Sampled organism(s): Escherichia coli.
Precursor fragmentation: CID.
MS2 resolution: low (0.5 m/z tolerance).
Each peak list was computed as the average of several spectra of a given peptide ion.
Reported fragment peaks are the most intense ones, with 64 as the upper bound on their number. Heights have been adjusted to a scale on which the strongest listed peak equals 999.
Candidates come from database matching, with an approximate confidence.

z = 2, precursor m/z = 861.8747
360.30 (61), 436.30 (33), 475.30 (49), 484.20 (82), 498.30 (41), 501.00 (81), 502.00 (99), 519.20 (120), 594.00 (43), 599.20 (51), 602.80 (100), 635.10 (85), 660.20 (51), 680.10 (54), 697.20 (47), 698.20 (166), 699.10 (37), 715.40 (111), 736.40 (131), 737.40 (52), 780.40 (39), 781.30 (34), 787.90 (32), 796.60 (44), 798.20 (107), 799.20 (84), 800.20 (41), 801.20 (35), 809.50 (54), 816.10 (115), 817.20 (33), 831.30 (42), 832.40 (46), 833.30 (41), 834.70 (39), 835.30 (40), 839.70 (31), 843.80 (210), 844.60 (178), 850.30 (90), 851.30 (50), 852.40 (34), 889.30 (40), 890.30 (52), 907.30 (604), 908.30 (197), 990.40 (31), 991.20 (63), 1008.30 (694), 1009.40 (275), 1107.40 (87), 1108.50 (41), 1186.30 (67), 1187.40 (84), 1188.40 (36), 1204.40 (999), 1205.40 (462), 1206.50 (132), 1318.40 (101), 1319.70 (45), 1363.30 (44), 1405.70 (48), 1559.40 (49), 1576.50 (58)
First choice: MGESNPVTGNTC(+57.02)DNVK
Assignment confidence: 0.99
Modified residues: carbamidomethylation on C12
Share of listed intensity explained: 78%
Order not shown by the fragments: M1-E3, N14-V15
Assigned peaks: 1204.40 y11 | 1008.30 y9 | 907.30 y8 | 1205.40 y11 13C | 1009.40 y9 13C | 908.30 y8 13C | 698.20 b7-NH3 | 736.40 y6 | 519.20 b5 | 816.10 b8 | 715.40 b7 | 798.20 b8-H2O | 1318.40 y12 | 602.80 y11++ | 502.00 b5-NH3 | 850.30 y7 | 1107.40 y10 | 635.10 y5 | 1187.40 y11-NH3 | 501.00 b5-H2O | 360.30 y3 | 1576.50 b15 | 890.30 y8-NH3 | 737.40 y6 13C | 599.20 b6-NH3 | 851.30 y7 13C | 1559.40 b15-NH3 | 475.30 y4 | 1405.70 y13 | 697.20 b7-H2O | 832.40 y7-H2O | 1363.30 b13 | 1108.50 y10 13C | 889.30 y8-H2O | 699.10 b7-NH3 13C | 1188.40 y11-NH3 13C | 817.20 b8 13C | 990.40 y9-H2O